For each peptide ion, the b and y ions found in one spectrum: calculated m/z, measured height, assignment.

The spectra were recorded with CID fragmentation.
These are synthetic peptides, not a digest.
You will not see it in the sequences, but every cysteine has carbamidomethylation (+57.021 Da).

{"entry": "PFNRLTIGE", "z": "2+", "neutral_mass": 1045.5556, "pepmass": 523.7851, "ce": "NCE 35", "peaks": [[148.060, 42, "y1"], [205.082, 436, "y2"], [245.128, 225, "b2"], [258.140, 42, "b4^2"], [314.682, 141, "b5^2"], [318.166, 281, "y3"], [344.703, 42, "y6^2"], [359.171, 56, "b3"], [365.206, 408, "b6^2"], [401.725, 42, "y7^2"], [419.214, 169, "y4"], [421.748, 619, "b7^2"], [450.259, 633, "b8^2"], [475.259, 70, "y8^2"], [515.273, 844, "b4"], [532.298, 42, "y5"], [628.357, 352, "b5"], [688.399, 70, "y6"], [729.404, 999, "b6"], [802.442, 746, "y7"], [842.488, 859, "b7"], [899.510, 352, "b8"], [949.510, 183, "y8"]]}

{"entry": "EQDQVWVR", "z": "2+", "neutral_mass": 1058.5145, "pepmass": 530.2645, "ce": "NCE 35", "peaks": [[175.119, 190, "y1"], [258.108, 20, "b2"], [274.187, 410, "y2"], [401.714, 20, "y6^2"], [460.267, 999, "y3"], [465.743, 20, "y7^2"], [501.194, 10, "b4"], [559.335, 300, "y4"], [600.262, 30, "b5"], [687.394, 50, "y5"], [786.342, 30, "b6"], [802.421, 120, "y6"], [885.410, 30, "b7"]]}

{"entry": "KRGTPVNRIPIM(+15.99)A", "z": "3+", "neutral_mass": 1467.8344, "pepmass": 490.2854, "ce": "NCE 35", "peaks": [[237.090, 151, "y2"], [320.200, 121, "b6^2"], [358.710, 61, "y6^2"], [447.227, 272, "y4"], [455.272, 272, "b8^2"], [511.815, 484, "b9^2"], [560.311, 91, "y5"], [616.883, 999, "b11^2"], [690.401, 393, "b12^2"], [830.455, 91, "y7"]]}

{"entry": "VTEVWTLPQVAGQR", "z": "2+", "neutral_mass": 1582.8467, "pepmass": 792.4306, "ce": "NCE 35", "peaks": [[330.166, 30, "b3"], [360.199, 50, "y3"], [429.234, 50, "b4"], [431.236, 60, "y4"], [530.305, 30, "y5"], [578.317, 20, "y10^2"], [615.314, 70, "b5"], [658.363, 10, "y6"], [692.373, 20, "y12^2"], [716.361, 40, "b6"], [755.416, 999, "y7"], [829.445, 200, "b7"], [868.500, 200, "y8"], [969.548, 260, "y9"], [1054.557, 10, "b9"], [1153.625, 30, "b10"], [1155.627, 170, "y10"], [1224.662, 30, "b11"], [1254.695, 20, "y11"]]}

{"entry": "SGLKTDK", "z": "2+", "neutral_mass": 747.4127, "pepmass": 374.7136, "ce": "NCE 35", "peaks": [[145.061, 140, "b2"], [147.113, 370, "y1"], [193.624, 10, "b4^2"], [244.147, 30, "b5^2"], [246.145, 40, "y4^2"], [258.145, 110, "b3"], [262.140, 70, "y2"], [301.661, 60, "b6^2"], [302.687, 320, "y5^2"], [331.198, 579, "y6^2"], [363.187, 370, "y3"], [386.240, 80, "b4"], [487.287, 90, "b5"], [491.282, 310, "y4"], [602.314, 999, "b6"], [604.366, 150, "y5"], [661.388, 50, "y6"]]}

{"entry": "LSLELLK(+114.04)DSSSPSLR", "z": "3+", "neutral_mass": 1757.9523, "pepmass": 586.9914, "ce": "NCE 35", "peaks": [[175.119, 20, "y1"], [201.123, 110, "b2"], [236.648, 110, "y4^2"], [280.164, 50, "y5^2"], [288.203, 20, "y2"], [314.207, 60, "b3"], [323.680, 20, "y6^2"], [367.196, 40, "y7^2"], [375.235, 70, "y3"], [424.709, 60, "y8^2"], [443.250, 200, "b4"], [456.282, 100, "b7^2"], [472.288, 999, "y4"], [513.795, 190, "b8^2"], [545.778, 679, "y9^2"], [556.334, 290, "b5"], [557.311, 220, "b9^2"], [559.320, 579, "y5"], [600.827, 50, "b10^2"], [602.320, 310, "y10^2"], [644.343, 220, "b11^2"], [646.352, 320, "y6"], [658.862, 370, "y11^2"], [669.418, 420, "b6"], [692.870, 70, "b12^2"], [723.383, 270, "y12^2"], [733.384, 150, "y7"], [736.386, 20, "b13^2"], [779.925, 719, "y13^2"], [792.928, 30, "b14^2"], [823.441, 390, "y14^2"], [848.411, 170, "y8"], [911.556, 90, "b7"], [1026.583, 40, "b8"], [1113.615, 20, "b9"], [1200.647, 20, "b10"], [1287.679, 20, "b11"]]}